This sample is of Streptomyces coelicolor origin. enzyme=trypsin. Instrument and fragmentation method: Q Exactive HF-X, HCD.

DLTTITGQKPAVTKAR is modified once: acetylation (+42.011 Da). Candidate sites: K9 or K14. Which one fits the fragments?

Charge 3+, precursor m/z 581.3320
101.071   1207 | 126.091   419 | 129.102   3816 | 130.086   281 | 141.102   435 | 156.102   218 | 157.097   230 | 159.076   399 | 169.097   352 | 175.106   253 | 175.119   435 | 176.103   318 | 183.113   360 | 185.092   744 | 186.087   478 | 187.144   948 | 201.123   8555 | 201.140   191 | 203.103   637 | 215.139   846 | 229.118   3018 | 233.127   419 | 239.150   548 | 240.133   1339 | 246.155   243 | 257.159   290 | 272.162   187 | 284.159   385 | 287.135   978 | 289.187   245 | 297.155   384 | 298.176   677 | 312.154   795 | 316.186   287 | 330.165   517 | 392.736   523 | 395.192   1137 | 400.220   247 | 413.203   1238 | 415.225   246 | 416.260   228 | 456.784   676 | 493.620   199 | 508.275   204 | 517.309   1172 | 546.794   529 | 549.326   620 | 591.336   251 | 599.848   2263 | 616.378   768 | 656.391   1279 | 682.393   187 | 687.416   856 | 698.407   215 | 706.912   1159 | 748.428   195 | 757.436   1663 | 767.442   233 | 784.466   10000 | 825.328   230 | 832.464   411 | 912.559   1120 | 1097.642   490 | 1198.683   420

It is K14, and not K9, that fits y4 at 517.309, y6 at 687.416 and y7 at 784.466. The peptide is DLTTITGQKPAVTK[Acetyl]AR, with the modification on K14.

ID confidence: almost certain, 99%
What each peak is: {"y1": 175.119, "y2": 246.155, "y3": 416.260, "y4": 517.309, "y5": 616.378, "y6": 687.416, "y7": 784.466, "y7^2+": 392.736, "y8": 912.559, "y8^2+": 456.784, "y10": 1097.642, "y10^2+": 549.326, "y11": 1198.683, "y11^2+": 599.848, "y12^2+": 656.391, "y13^2+": 706.912, "y14^2+": 757.436, "b2": 229.118, "b3": 330.165, "y7-NH3": 767.442, "y11-NH3^2+": 591.336, "y13-NH3^2+": 698.407, "y14-H2O^2+": 748.428, "b3-H2O": 312.154, "b4-H2O": 413.203, "a2": 201.123, "int PA-CO": 141.102, "int TG": 159.076, "int PA": 169.097, "int TT-CO": 175.106, "int TT-H2O": 185.092, "int GQ": 186.087, "int LT-CO": 187.144, "int TT": 203.103, "int LT": 215.139, "int QK": 257.159, "int TK[Acetyl]": 272.162, "int TGQ": 287.135, "int LTT-H2O": 298.176, "int LTT": 316.186, "int ITGQ": 400.220, "imm(Q)": 101.071, "imm(K(ac)-NH3)": 126.091}